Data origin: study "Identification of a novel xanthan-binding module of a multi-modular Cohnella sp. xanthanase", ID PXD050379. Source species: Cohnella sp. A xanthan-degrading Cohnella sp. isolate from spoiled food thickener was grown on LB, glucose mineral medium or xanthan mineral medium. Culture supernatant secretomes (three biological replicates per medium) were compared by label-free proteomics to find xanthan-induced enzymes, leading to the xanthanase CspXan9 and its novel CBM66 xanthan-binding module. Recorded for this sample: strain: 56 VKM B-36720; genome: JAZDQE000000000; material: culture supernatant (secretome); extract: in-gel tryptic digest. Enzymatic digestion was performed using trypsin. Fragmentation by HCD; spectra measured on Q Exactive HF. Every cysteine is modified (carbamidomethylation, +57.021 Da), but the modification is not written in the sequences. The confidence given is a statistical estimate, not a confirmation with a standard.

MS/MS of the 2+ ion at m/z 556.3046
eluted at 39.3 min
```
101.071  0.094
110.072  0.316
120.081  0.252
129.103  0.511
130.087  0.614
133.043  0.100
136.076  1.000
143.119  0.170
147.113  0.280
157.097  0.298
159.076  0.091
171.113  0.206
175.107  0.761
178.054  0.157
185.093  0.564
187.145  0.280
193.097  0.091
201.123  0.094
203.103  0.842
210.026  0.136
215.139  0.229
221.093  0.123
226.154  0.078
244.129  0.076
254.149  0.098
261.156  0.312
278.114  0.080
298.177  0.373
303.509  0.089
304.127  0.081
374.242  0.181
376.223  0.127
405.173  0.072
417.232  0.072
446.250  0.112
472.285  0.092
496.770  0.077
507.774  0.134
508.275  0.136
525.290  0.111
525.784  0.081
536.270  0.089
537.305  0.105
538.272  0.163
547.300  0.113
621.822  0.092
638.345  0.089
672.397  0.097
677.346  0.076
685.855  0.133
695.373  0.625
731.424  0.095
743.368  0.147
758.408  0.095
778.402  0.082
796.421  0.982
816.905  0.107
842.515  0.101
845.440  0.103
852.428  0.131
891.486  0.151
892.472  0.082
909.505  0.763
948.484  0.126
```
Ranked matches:
* TTLTGTYLNK	0.99
Modified residues: none
Monoisotopic mass: 1110.5921 Da
Precursor error: +2.3 ppm
Share of listed intensity explained: 64%
Backbone bonds with an ion: 7 of 9
Source protein: Ig-like domain-containing protein (KB449_04175, A0ABT6TBD4)
Location: 560-569
Residues the ladder does not order: G5-T6
Matched peaks:
y1-H2O	129.103
y1-NH3	130.087
Imm-Y	136.076
y1	147.113
internal TG	159.076
a2	175.107
b2-H2O	185.093
internal TL-CO	187.145
b2	203.103
internal TL	215.139
y2-NH3	244.129
y2	261.156
b3-H2O	298.177
y3	374.242
b4	417.232
y8-H2O++	446.250
y9-H2O++	496.770
y4	537.305
parent-H2O++	547.300
y6	695.373
y7	796.421
y8-NH3	892.472
y8	909.505